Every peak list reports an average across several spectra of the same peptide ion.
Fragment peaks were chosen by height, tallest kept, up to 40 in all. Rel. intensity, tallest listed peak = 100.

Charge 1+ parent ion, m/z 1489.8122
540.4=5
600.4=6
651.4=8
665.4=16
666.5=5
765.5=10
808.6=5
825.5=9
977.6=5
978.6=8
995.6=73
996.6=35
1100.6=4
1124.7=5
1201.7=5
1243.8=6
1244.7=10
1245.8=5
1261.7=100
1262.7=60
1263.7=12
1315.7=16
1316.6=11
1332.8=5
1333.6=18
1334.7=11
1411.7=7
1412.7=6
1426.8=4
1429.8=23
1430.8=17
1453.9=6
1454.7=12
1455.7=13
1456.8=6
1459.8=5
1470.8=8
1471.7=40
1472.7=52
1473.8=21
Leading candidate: VEHEGLPKPLSQR
Certainty: almost certain
Modified residues: none | Formula: C65H108N20O20 | Species: Rattus norvegicus | Order not fixed by the main ion series: V1-E2, G5-L6, P7-L10, S11-Q12
Assignments:
b(6)	665.4
b(6)+i	666.5
y(7)	825.5
y(9)-NH3	978.6
y(9)	995.6
y(9)+i	996.6
b(10)	1100.6
y(10)	1124.7
y(11)-NH3	1244.7
y(11)-NH3+i	1245.8
y(11)	1261.7
y(11)+i	1262.7
b(12)	1315.7
b(12)+i	1316.6
prec-H2O	1471.7
prec-NH3	1472.7

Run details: Organism of origin: Rattus norvegicus. Acquired with CID fragmentation. Low-resolution MS/MS; allow 0.5 m/z on fragment masses.